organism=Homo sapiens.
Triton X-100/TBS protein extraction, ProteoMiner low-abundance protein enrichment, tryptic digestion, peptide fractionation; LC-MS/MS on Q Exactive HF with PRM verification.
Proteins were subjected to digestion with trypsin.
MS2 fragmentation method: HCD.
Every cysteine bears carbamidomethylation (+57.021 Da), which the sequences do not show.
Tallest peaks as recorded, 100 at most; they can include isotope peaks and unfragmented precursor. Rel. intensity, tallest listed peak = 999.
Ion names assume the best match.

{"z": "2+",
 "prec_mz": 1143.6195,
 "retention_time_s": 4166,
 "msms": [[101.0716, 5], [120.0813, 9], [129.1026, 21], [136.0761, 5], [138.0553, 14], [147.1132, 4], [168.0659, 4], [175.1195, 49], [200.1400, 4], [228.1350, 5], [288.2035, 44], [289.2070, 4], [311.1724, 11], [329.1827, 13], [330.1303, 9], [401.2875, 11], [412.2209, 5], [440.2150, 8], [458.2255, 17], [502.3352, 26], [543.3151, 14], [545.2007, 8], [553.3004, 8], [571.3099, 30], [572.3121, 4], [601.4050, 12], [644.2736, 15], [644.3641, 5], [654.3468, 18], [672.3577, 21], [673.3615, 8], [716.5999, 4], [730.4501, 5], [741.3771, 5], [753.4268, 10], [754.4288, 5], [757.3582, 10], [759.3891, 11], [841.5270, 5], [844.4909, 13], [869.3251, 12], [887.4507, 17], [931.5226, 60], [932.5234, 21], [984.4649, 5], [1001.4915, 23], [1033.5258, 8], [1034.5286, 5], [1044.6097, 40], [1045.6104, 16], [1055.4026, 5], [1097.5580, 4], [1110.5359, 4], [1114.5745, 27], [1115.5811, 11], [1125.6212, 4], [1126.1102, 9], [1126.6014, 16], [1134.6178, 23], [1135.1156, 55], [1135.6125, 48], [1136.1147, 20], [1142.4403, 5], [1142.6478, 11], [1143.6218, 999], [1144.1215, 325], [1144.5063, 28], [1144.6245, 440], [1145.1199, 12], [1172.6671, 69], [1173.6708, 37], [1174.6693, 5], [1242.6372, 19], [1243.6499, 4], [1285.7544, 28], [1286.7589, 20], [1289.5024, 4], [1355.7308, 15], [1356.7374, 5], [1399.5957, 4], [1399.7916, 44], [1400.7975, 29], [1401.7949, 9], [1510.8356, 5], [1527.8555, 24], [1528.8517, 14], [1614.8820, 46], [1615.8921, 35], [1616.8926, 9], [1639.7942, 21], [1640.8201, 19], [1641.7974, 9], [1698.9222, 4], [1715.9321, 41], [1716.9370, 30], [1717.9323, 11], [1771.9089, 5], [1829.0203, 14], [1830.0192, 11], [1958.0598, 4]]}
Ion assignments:
101.0716 → Imm-Q
175.1195 → y1
200.1400 → b2
228.1350 → internal-NI
288.2035 → y2
289.2070 → y2 13C
311.1724 → b3-18
329.1827 → b3
330.1303 → internal-AEE
401.2875 → y3
440.2150 → b4-18
458.2255 → b4
502.3352 → y4
543.3151 → a5
553.3004 → b5-18
571.3099 → b5
572.3121 → b5 13C
601.4050 → y5
644.3641 → a6
654.3468 → b6-18
672.3577 → b6
673.3615 → b6 13C
730.4501 → y6
741.3771 → b7-18
759.3891 → b7
844.4909 → y7
887.4507 → b8
931.5226 → y8
932.5234 → y8 13C
984.4649 → b9-17
1001.4915 → b9
1044.6097 → y9
1045.6104 → y9 13C
1097.5580 → b10-17
1114.5745 → b10
1115.5811 → b10 13C
1134.6178 → parent-18^2
1135.1156 → parent-17^2
1135.6125 → parent-17^2 13C
1136.1147 → parent-17^2 13C2
1143.6218 → parent^2
1144.1215 → parent^2 13C
1144.6245 → parent^2 13C2
1145.1199 → parent^2 13C3
1172.6671 → y10
1173.6708 → y10 13C
1174.6693 → y10 13C2
1242.6372 → b11
1243.6499 → b11 13C
1285.7544 → y11
1286.7589 → y11 13C
1355.7308 → b12
1356.7374 → b12 13C
1399.7916 → y12
1400.7975 → y12 13C
1401.7949 → y12 13C2
1510.8356 → y13-17
1527.8555 → y13
1528.8517 → y13 13C
1614.8820 → y14
1615.8921 → y14 13C
1616.8926 → y14 13C2
1715.9321 → y15
1716.9370 → y15 13C
1717.9323 → y15 13C2
1829.0203 → y16
1830.0192 → y16 13C
1958.0598 → y17
Rank 1: KAEELTSQNIQLSNEVTLLR [0.99]
Modified residues: none
Calculated mass: 2285.2227 Da
Mass error: +0.8 ppm
Explained intensity: 91%
Backbone bonds with an ion: 18 of 19
Protein: Cyclic AMP-dependent transcription factor ATF-7 (ATF7, P17544)
Protein positions: 363-382
Measured neutral mass: 2285.224 Da
Order not fixed by the main ion series: K1-A2